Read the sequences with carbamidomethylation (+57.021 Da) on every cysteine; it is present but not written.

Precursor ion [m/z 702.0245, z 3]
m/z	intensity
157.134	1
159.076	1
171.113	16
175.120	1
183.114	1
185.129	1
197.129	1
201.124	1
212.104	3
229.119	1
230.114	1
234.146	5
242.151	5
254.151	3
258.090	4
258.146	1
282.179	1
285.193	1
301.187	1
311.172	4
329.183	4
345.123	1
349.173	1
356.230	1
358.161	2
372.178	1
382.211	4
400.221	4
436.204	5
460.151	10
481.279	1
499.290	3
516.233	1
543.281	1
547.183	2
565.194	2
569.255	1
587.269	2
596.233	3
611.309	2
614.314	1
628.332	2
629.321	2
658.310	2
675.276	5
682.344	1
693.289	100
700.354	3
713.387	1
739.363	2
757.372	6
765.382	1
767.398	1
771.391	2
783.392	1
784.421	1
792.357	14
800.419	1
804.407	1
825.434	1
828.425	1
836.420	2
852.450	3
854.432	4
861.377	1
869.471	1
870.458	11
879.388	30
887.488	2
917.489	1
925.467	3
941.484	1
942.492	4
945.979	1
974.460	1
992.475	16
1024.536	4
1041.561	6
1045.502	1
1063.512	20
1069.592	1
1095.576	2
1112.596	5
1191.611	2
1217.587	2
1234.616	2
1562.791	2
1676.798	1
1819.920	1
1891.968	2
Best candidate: no reliable match

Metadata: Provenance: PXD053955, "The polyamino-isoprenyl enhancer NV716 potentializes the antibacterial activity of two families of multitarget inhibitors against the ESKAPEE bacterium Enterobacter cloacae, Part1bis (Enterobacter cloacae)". The sample analysed here came from Enterobacter cloacae. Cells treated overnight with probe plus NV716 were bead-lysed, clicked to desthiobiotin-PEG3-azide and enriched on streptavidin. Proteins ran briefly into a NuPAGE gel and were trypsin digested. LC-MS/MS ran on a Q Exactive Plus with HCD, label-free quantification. Conditions of this sample: strain: ATCC 23355; material: cell lysate; extract: streptavidin enrichment of click-labelled proteins. Digestion protease: trypsin. Tandem mass spectra were obtained on Q Exactive Plus. The software merged each recognised isotope cluster into one peak at charge 1.